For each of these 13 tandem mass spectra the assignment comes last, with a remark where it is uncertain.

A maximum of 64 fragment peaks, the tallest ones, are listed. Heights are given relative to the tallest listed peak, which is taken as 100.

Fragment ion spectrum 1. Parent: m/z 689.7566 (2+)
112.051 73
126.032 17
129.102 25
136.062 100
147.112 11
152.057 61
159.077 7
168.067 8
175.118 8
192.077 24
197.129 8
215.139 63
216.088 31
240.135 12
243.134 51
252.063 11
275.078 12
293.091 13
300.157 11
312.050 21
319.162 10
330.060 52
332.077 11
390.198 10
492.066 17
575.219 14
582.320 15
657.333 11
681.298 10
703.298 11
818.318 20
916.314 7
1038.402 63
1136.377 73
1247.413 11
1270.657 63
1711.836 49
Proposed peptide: LEGYDS(+79.97)DEAGDK
Posterior probability: 99%
Competing matches: n/a
Assigned peaks: y1-H2O = 129.102, y1 = 147.112, a2 = 215.139, b2 = 243.134, b3 = 300.157, y3 = 319.162, y4 = 390.198, y8-H3PO4 = 818.318, y10-H3PO4 = 1038.402, y10 = 1136.377, y11-H2O = 1247.413

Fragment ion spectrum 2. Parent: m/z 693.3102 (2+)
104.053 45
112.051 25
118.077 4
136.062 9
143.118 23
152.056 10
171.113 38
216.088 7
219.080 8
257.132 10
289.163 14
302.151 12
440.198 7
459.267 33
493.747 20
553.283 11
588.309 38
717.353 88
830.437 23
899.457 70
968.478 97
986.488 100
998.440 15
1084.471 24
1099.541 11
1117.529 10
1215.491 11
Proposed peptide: GLMSS(+79.97)IEEGLNR
Posterior probability: 98%
Competing matches: n/a
Assigned peaks: imm(M) = 104.053, a2 = 143.118, b2 = 171.113, internal MS = 219.080, y2 = 289.163, b3 = 302.151, y4 = 459.267, y9-H3PO4++ = 493.747, y5 = 588.309, y6 = 717.353, y7 = 830.437, y8-H3PO4 = 899.457, y9-H3PO4 = 986.488, y9 = 1084.471, y10-H3PO4 = 1117.529, y10 = 1215.491

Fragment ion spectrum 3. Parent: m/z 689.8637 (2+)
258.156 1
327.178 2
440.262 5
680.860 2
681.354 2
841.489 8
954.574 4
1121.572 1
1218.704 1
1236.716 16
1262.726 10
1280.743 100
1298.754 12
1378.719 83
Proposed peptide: RTS(+79.97)LPALGIQSR
Posterior probability: 90%
Competing matches: n/a
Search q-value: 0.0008
Assigned peaks: b2 = 258.156, b3-H3PO4 = 327.178, b4-H3PO4 = 440.262, precursor-H2O++ = 680.860, precursor-NH3++ = 681.354, y8 = 841.489, y9 = 954.574, y10 = 1121.572, precursor = 1378.719

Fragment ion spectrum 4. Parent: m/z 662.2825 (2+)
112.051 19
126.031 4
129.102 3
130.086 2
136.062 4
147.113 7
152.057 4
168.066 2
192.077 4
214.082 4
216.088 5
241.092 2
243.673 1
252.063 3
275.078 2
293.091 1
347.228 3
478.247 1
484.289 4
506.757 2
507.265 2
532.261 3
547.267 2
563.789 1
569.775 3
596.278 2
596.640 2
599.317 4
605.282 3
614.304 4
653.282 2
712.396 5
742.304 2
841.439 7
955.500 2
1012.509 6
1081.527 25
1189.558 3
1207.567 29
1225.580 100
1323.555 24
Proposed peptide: SGS(+79.97)GNELDHTVK
Posterior probability: 95%
Competing matches: n/a
Assigned peaks: y1-H2O = 129.102, y1-NH3 = 130.086, y1 = 147.113, b3-H3PO4 = 214.082, y3 = 347.228, y8++ = 478.247, y4 = 484.289, y9++ = 506.757, y11-H3PO4++ = 569.775, y5 = 599.317, precursor-H2O++ = 653.282, y6 = 712.396, b8-H3PO4 = 742.304, y7 = 841.439, y9 = 1012.509, y10-H3PO4 = 1081.527, precursor = 1323.555

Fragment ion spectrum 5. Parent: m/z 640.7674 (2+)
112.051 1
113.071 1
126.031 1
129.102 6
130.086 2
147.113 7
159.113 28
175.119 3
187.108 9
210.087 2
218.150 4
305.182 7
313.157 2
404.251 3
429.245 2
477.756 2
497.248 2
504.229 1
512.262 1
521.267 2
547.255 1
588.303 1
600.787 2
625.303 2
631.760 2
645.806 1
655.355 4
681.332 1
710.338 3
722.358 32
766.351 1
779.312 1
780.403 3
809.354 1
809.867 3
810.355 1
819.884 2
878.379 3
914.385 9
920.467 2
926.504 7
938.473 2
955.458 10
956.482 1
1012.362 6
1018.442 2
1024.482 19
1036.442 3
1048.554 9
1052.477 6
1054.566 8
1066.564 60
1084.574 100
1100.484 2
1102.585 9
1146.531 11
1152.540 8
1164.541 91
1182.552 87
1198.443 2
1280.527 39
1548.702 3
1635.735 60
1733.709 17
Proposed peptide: ASS(+79.97)LRDS(+79.97)VSAK
Posterior probability: 75%
Competing matches: AS(+79.97)SLRDS(+79.97)VSAK, 15%
Too few site-determining ions to place the modification firmly.
Assigned peaks, taking the likeliest candidate: y1-H2O = 129.102, y1-NH3 = 130.086, y1 = 147.113, y2 = 218.150, y3 = 305.182, y4 = 404.251, y8-H3PO4++ = 429.245, y6-H3PO4 = 588.303, precursor-H2O++ = 631.760, b7-H3PO4 = 779.312, b8-H3PO4 = 878.379, y8 = 955.458, y9-H3PO4 = 1024.482, b10-H3PO4 = 1036.442, precursor = 1280.527

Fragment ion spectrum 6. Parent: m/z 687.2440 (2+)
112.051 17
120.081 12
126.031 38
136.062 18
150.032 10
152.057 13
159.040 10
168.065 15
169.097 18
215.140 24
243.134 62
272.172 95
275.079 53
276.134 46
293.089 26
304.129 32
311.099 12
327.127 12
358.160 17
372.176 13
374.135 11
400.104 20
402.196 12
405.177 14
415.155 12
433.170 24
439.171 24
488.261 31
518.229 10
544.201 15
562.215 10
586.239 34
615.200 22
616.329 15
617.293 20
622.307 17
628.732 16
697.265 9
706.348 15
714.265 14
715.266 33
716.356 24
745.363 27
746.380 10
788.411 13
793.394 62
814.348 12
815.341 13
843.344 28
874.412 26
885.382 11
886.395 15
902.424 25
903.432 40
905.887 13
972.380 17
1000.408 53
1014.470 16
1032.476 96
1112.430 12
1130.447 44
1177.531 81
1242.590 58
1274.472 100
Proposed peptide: S(+79.97)SFEEQFS(+79.97)PR
Posterior probability: 55%
Competing matches: SS(+79.97)FEEQFS(+79.97)PR, 45%
Too few site-determining ions to place the modification firmly.
Assigned peaks, taking the likeliest candidate: imm(F) = 120.081, y2 = 272.172, b3-H3PO4 = 304.129, internal EQF = 405.177, b4-H3PO4 = 433.170, y3 = 439.171, y4-H3PO4 = 488.261, b5-H3PO4 = 562.215, y4 = 586.239, y5-NH3 = 697.265, y6-H3PO4 = 745.363, y6 = 843.344, y7-H3PO4 = 874.412, y7 = 972.380

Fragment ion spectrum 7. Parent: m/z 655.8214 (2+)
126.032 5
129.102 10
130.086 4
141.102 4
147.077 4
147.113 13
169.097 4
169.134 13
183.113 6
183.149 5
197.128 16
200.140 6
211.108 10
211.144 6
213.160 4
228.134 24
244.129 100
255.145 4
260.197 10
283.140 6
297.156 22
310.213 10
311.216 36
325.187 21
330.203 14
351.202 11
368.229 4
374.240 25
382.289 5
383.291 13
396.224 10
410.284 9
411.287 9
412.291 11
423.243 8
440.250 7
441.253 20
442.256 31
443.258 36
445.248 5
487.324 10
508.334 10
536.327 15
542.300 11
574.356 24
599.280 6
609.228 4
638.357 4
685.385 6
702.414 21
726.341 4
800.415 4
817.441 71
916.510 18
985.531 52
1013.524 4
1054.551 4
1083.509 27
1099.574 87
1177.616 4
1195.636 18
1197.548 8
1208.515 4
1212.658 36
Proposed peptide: INS(+79.97)VDQSINIK
Posterior probability: 99%
Competing matches: n/a
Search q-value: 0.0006
Assigned peaks: y1-H2O = 129.102, y1-NH3 = 130.086, y1 = 147.113, a2 = 200.140, b2-NH3 = 211.108, b2 = 228.134, y2 = 260.197, b3-H3PO4 = 297.156, y3 = 374.240, b4-H3PO4 = 396.224, y4 = 487.324, y5 = 574.356, y10++ = 599.280, b5 = 609.228, y6-NH3 = 685.385, y6 = 702.414, b7-H3PO4 = 726.341, y7-NH3 = 800.415, y7 = 817.441, y8 = 916.510, y9-H3PO4 = 985.531, y9 = 1083.509, y10-H3PO4 = 1099.574, y10 = 1197.548

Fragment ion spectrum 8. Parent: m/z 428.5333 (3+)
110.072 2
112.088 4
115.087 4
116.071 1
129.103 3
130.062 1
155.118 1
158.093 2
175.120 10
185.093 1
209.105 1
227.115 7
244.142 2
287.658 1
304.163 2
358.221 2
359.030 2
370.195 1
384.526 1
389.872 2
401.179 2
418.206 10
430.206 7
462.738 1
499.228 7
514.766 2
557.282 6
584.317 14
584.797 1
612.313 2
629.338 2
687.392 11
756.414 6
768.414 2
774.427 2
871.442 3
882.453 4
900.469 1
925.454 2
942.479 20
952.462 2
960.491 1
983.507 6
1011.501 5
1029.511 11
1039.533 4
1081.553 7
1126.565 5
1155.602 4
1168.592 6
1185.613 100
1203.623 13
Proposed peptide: SRADS(+79.97)LRNER
Posterior probability: 99%
Competing matches: n/a
Assigned peaks: imm(R-NH3) = 112.088, b3++ = 158.093, y1 = 175.120, b2-NH3 = 227.115, b2 = 244.142, y4++ = 287.658, y2 = 304.163, y3-NH3 = 401.179, y3 = 418.206, b4 = 430.206, b5-H3PO4 = 499.228, y4-NH3 = 557.282, b6-H3PO4 = 612.313, y5 = 687.392, y6-H3PO4 = 756.414, b7-H3PO4 = 768.414, y7-H3PO4 = 871.442, b8-H3PO4 = 882.453, y8-H3PO4 = 942.479, b9-H3PO4 = 1011.501

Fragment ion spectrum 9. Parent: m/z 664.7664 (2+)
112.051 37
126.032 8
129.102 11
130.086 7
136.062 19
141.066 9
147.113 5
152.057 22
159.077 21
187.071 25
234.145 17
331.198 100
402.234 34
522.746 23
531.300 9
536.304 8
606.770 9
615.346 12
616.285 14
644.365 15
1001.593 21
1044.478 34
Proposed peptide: GEDS(+79.97)SEELAPSK
Posterior probability: 65%
Competing matches: GEDSS(+79.97)EELAPSK, 35%
Too few site-determining ions to place the modification firmly.
Assigned peaks, taking the likeliest candidate: y1-H2O = 129.102, y1-NH3 = 130.086, y1 = 147.113, a2 = 159.077, b2 = 187.071, y2 = 234.145, y3 = 331.198, y4 = 402.234, y10-H3PO4++ = 522.746, y6 = 644.365, y10-H3PO4 = 1044.478

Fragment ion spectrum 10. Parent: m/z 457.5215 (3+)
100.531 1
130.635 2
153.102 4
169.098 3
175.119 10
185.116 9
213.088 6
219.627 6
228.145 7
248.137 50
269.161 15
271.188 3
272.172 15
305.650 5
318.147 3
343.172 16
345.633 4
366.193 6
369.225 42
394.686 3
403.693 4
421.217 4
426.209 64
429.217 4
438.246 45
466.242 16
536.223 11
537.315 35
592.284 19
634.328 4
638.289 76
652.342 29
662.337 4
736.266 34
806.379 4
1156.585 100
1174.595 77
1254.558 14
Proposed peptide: RADT(+79.97)PDVS(+79.97)PPR
Posterior probability: 99%
Competing matches: n/a
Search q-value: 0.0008
Assigned peaks: y1 = 175.119, y3++ = 185.116, internal PD = 213.088, y4-H3PO4++ = 219.627, b2 = 228.145, y5-H3PO4++ = 269.161, y2 = 272.172, y5++ = 318.147, b3 = 343.172, y3 = 369.225, b4-H3PO4 = 426.209, y4-H3PO4 = 438.246, y4 = 536.223, y5-H3PO4 = 537.315, b6-H3PO4 = 638.289, y6-H3PO4 = 652.342, b6 = 736.266

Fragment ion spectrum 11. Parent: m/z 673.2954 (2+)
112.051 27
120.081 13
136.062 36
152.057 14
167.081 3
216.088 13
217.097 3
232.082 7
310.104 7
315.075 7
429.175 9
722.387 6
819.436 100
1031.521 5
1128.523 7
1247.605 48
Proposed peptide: FS(+79.97)PDPPYSSIR
Posterior probability: 90%
Competing matches: n/a
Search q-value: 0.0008
Assigned peaks: imm(F) = 120.081, b2-H3PO4 = 217.097, b2 = 315.075, b4-H3PO4 = 429.175, y6 = 722.387, y7 = 819.436, y9 = 1031.521

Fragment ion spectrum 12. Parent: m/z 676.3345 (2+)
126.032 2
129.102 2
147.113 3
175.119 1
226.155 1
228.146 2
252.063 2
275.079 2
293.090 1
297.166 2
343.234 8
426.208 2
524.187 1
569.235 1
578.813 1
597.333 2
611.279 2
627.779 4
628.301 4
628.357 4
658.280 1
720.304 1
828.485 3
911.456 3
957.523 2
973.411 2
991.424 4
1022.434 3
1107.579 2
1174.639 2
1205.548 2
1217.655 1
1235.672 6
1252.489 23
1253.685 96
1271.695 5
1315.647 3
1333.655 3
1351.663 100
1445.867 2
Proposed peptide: RAS(+79.97)EPVTSTPVK
Posterior probability: 90%
Competing matches: n/a
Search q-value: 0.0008
Assigned peaks: y1-H2O = 129.102, y1 = 147.113, b2 = 228.146, b3-H3PO4 = 297.166, y3 = 343.234, b4-H3PO4 = 426.208, b4 = 524.187, b6 = 720.304, y8 = 828.485, b9-H3PO4 = 911.456, y9 = 957.523, b9-H2O = 991.424, b11-H3PO4 = 1107.579, b11 = 1205.548, precursor = 1351.663

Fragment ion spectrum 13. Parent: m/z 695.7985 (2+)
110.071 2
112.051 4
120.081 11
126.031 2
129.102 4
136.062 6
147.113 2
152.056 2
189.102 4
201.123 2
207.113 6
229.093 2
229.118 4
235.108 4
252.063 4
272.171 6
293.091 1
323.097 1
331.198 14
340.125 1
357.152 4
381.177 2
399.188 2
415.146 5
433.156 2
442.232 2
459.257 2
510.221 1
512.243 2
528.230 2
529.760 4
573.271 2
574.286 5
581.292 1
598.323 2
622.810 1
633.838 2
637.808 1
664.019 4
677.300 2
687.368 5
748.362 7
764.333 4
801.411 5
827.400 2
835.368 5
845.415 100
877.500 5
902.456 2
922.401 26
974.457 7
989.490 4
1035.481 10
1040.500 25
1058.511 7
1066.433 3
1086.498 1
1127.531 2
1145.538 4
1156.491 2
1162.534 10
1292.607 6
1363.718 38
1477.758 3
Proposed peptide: FSS(+79.97)STNLDQPSK
Posterior probability: 95%
Competing matches: FSSS(+79.97)TNLDQPSK, 5%
Too few site-determining ions to place the modification firmly.
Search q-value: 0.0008
Assigned peaks, taking the likeliest candidate: imm(F) = 120.081, y1-H2O = 129.102, y1 = 147.113, a2 = 207.113, b2 = 235.108, y3 = 331.198, y4-NH3 = 442.232, y4 = 459.257, y10-H3PO4++ = 529.760, y11-H3PO4++ = 573.271, y5 = 574.286, y6 = 687.368, y7 = 801.411, y8 = 902.456, y9 = 989.490, y10-H3PO4 = 1058.511, y11-H3PO4 = 1145.538, y10 = 1156.491

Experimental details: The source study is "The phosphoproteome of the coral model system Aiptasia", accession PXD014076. Sampled organism(s): Exaiptasia diaphana. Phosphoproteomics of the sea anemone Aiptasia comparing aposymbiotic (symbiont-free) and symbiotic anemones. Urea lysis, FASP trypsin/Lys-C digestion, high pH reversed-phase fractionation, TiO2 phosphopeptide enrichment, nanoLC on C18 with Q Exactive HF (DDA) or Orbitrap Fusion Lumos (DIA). Digest: trypsin. Fragments with a clear isotope pattern were recalculated as singly charged ions.